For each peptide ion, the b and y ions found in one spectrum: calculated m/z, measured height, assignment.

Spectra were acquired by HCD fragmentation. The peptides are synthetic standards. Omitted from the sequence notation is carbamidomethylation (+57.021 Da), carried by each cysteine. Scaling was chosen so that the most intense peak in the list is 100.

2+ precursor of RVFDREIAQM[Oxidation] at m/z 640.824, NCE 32
#1 166.053: 34 [y1]
#2 256.177: 4 [b2]
#3 294.112: 7 [y2]
#4 337.690: 10 [b5++]
#5 365.149: 8 [y3]
#6 402.212: 27 [b6++]
#7 403.245: 7 [b3]
#8 458.754: 16 [b7++]
#9 494.272: 28 [b8++]
#10 518.272: 100 [b4]
#11 558.301: 88 [b9++]
#12 674.373: 4 [b5]
#13 763.377: 27 [y6]
#14 878.404: 4 [y7]
#15 987.537: 3 [b8]
#16 1025.472: 6 [y8]
#17 1115.596: 2 [b9]
#18 1124.541: 4 [y9]

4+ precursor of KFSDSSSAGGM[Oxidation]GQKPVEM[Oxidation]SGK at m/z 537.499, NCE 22
#1 326.650: 2 [b6++]
#2 370.167: 3 [b7++]
#3 382.186: 1 [y7++]
#4 405.685: 3 [b8++]
#5 408.530: 2 [y11+++]
#6 427.537: 5 [y12+++]
#7 434.196: 4 [b9++]
#8 446.234: 1 [y8++]
#9 446.544: 15 [y13+++]
#10 470.223: 20 [y14+++]
#11 478.230: 3 [b4]
#12 499.234: 19 [y15+++]
#13 528.245: 5 [y16+++]
#14 536.224: 2 [b11++]
#15 538.774: 13 [y10++]
#16 565.262: 7 [b5]
#17 567.244: 1 [y5]
#18 612.292: 5 [y11++]
#19 640.802: 17 [y12++]
#20 652.294: 13 [b6]
#21 669.313: 100 [y13++]
#22 704.832: 35 [y14++]
#23 739.326: 18 [b7]
#24 741.338: 2 [b15++]
#25 748.348: 15 [y15++]
#26 763.365: 2 [y7]
#27 791.864: 2 [y16++]
#28 810.363: 6 [b8]
#29 924.406: 1 [b10]

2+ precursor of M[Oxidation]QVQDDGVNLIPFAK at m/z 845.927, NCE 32
#1 147.113: 2 [y1]
#2 218.150: 11 [y2]
#3 276.101: 27 [b2]
#4 365.218: 6 [y3]
#5 375.170: 24 [b3]
#6 462.271: 100 [y4]
#7 503.228: 3 [b4]
#8 575.355: 8 [y5]
#9 618.255: 2 [b5]
#10 688.439: 2 [y6]
#11 733.282: 1 [b6]
#12 790.304: 1 [b7]
#13 802.482: 5 [y7]
#14 889.372: 2 [b8]
#15 901.551: 1 [y8]
#16 958.572: 4 [y9]
#17 1003.415: 2 [b9]
#18 1073.599: 3 [y10]
#19 1116.499: 4 [b10]
#20 1188.626: 7 [y11]
#21 1229.583: 1 [b11]
#22 1316.684: 9 [y12]
#23 1415.753: 5 [y13]
#24 1543.812: 1 [y14]

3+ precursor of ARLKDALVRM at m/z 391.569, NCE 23
#1 150.058: 3 [y1]
#2 228.146: 8 [b2]
#3 235.166: 6 [b4++]
#4 259.660: 7 [y4++]
#5 292.679: 61 [b5++]
#6 295.178: 3 [y5++]
#7 306.159: 11 [y2]
#8 328.198: 39 [b6++]
#9 341.230: 10 [b3]
#10 352.692: 3 [y6++]
#11 384.740: 29 [b7++]
#12 405.228: 100 [y3]
#13 416.739: 2 [y7++]
#14 434.274: 3 [b8++]
#15 469.325: 36 [b4]
#16 473.281: 3 [y8++]
#17 512.325: 2 [b9++]
#18 518.312: 68 [y4]
#19 584.352: 21 [b5]
#20 589.349: 46 [y5]
#21 655.389: 10 [b6]
#22 704.376: 24 [y6]

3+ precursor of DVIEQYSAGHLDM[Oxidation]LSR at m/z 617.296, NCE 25
#1 175.119: 6 [y1]
#2 215.103: 52 [b2]
#3 328.187: 18 [b3]
#4 457.229: 5 [b4]
#5 472.735: 6 [y8++]
#6 508.253: 8 [y9++]
#7 522.270: 3 [y4]
#8 551.769: 23 [y10++]
#9 585.288: 5 [b5]
#10 633.301: 42 [y11++]
#11 637.297: 4 [y5]
#12 697.330: 46 [y12++]
#13 750.381: 5 [y6]
#14 761.851: 88 [y13++]
#15 818.393: 100 [y14++]
#16 887.440: 3 [y7]
#17 944.462: 4 [y8]
#18 1102.531: 3 [y10]

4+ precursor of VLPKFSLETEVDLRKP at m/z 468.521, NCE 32
#1 116.071: 45 [y1]
#2 213.160: 71 [b2]
#3 257.179: 19 [y4++]
#4 364.227: 39 [y6++]
#5 479.272: 29 [y8++]
#6 513.351: 66 [y4]
#7 553.642: 82 [y14+++]
#8 628.378: 100 [y5]
#9 643.851: 26 [y11++]
#10 717.385: 81 [y12++]
#11 727.446: 68 [y6]
#12 781.433: 70 [y13++]
#13 856.489: 30 [y7]
#14 957.536: 59 [y8]

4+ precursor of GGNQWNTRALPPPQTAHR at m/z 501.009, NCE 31
#1 115.050: 17 [b2]
#2 175.119: 22 [y1]
#3 229.093: 14 [b3]
#4 242.635: 2 [y4++]
#5 301.831: 2 [y8+++]
#6 312.178: 10 [y2]
#7 355.191: 21 [y6++]
#8 357.152: 6 [b4]
#9 383.215: 20 [y3]
#10 403.717: 61 [y7++]
#11 448.921: 3 [y12+++]
#12 452.243: 87 [y8++]
#13 484.263: 71 [y4]
#14 486.936: 3 [y13+++]
#15 549.776: 9 [b10++]
#16 598.302: 8 [b11++]
#17 612.321: 30 [y5]
#18 709.374: 100 [y6]
#19 729.900: 6 [y13++]
#20 806.427: 42 [y7]
#21 822.940: 3 [y14++]
#22 903.480: 16 [y8]
#23 985.460: 4 [b9]
#24 1098.544: 4 [b10]

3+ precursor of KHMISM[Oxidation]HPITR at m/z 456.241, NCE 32
#1 175.119: 17 [y1]
#2 243.655: 32 [y4++]
#3 266.161: 6 [b2]
#4 276.167: 8 [y2]
#5 312.185: 7 [y5++]
#6 385.703: 3 [y6++]
#7 389.251: 10 [y3]
#8 429.219: 12 [y7++]
#9 441.210: 3 [b7++]
#10 485.761: 8 [y8++]
#11 486.303: 100 [y4]
#12 510.286: 3 [b4]
#13 551.281: 15 [y9++]
#14 597.318: 2 [b5]
#15 619.810: 14 [y10++]
#16 623.362: 14 [y5]
#17 744.353: 3 [b6]
#18 770.398: 3 [y6]
#19 857.430: 10 [y7]
#20 881.412: 2 [b7]
#21 970.514: 7 [y8]
#22 1101.554: 3 [y9]